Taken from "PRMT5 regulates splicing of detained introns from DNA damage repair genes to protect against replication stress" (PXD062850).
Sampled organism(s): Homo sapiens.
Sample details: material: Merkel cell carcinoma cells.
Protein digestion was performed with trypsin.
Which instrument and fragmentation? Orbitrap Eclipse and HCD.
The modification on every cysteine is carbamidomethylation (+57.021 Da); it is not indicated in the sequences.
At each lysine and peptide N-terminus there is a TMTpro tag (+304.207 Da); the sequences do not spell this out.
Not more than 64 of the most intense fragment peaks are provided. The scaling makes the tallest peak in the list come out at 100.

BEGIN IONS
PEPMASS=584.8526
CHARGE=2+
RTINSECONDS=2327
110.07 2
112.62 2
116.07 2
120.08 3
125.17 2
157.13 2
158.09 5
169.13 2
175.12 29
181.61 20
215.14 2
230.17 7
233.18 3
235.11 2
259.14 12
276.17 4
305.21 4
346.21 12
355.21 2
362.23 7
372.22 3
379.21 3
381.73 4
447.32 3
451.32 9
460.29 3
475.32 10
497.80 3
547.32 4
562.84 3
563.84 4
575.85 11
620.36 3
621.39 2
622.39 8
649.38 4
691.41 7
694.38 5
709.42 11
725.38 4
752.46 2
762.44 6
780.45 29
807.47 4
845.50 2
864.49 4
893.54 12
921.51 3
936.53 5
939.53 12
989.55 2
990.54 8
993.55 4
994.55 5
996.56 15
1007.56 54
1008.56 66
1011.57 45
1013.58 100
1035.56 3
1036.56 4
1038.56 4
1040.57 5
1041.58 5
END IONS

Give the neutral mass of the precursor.
By the relation M = (m/z − 1.00728) × 2, M is 1167.691 Da.

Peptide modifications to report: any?
None to report.

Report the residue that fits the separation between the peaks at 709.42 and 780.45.
Here the gap is 71.03, a match for alanine (A) with its residue mass of 71.04.

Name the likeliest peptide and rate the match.
GLFSAITR [99%]

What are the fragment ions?
ion	m/z
b(5)	780.45
y(1)	175.12
b(6)	893.54
y(2)-NH3	259.14
parent-H2O++	575.85
b(4)	709.42
b(2)	475.32
b(3)	622.39
b(1)	362.23
b(4)-H2O	691.41
b(5)-H2O	762.44
y(6)	694.38
y(1)-NH3	158.09
y(2)	276.17
y(5)	547.32
y(7)	807.47
cleaved tag	305.21
y(4)	460.29
y(3)-NH3	372.22
a(2)	447.32
imm. F	120.08
a(5)	752.46